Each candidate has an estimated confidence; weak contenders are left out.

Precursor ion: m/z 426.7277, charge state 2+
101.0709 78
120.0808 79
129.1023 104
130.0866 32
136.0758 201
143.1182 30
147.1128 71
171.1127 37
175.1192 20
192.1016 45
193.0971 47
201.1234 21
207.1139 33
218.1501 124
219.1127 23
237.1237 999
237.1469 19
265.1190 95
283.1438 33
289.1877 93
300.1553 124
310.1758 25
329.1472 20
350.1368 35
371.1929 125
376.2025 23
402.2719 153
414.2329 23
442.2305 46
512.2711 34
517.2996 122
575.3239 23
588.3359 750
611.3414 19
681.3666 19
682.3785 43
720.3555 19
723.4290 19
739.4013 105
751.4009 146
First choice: TYADLAAK
Estimated confidence: 0.99
PTMs: none | Calculated mass: 851.4389 Da | Share of listed intensity explained: 79% | Bond coverage: 7 of 7 | From protein: Small ribosomal subunit protein uS2 (rpsB, F0RC28) | Protein's organism: Cellulophaga lytica | Residues the ladder does not order: none
Interpreted peaks:
y1	147.11
y2	218.15
y3	289.19
y4	402.27
y5	517.30
y6	588.34
y7	751.40
y7++	376.20
b2	265.12
y1-H2O	129.10
y1-NH3	130.09
y2-NH3	201.12
a2	237.12
ADL internal	300.16
YAD internal	350.14
ADLA internal	371.19
imm(Y)	136.08

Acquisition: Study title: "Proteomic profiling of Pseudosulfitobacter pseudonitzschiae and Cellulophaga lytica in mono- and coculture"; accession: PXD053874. The study's record names Cellulophaga lytica and Pseudosulfitobacter pseudonitzschiae. Experimental condition: material: cells from agar colonies; medium: RMAR agar (1.2% agar). Digestion: trypsin. Recorded with HCD fragmentation (instrument: Orbitrap Exploris 480).